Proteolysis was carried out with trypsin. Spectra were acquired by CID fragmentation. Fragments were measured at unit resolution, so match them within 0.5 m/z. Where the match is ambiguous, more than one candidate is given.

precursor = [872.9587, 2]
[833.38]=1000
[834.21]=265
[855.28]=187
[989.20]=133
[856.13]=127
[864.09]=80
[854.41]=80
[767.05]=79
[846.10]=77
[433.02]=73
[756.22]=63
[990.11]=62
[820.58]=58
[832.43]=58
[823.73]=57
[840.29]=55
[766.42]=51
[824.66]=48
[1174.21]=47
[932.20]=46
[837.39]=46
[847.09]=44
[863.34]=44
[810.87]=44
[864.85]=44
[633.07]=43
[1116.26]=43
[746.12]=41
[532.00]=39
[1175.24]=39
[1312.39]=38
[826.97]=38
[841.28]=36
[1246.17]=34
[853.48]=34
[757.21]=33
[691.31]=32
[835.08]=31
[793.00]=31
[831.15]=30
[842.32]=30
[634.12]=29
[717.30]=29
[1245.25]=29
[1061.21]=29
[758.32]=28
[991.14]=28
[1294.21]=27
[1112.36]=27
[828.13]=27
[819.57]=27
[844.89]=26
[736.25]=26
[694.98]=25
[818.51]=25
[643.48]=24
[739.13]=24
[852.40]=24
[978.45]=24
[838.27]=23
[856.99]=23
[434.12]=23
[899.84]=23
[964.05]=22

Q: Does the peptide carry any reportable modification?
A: No modification to report.

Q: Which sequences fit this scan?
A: LVVSTANAGGELTVEER (99%)

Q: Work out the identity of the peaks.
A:
433.02 → y3
434.12 → y3 isotope
532.00 → y4
633.07 → y5
739.13 → b8-NH3
746.12 → y6
756.22 → b8
757.21 → b8 isotope
932.20 → y8
989.20 → y9
990.11 → y9 isotope
1112.36 → b12
1312.39 → b14

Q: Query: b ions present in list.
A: b8, b12 and b14.

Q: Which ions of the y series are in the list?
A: y3, y4, y5, y6, y8 and y9.

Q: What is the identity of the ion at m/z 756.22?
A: That's b8 at m/z 756.22, in other words the first 8 residues (LVVSTANA), charge 1+.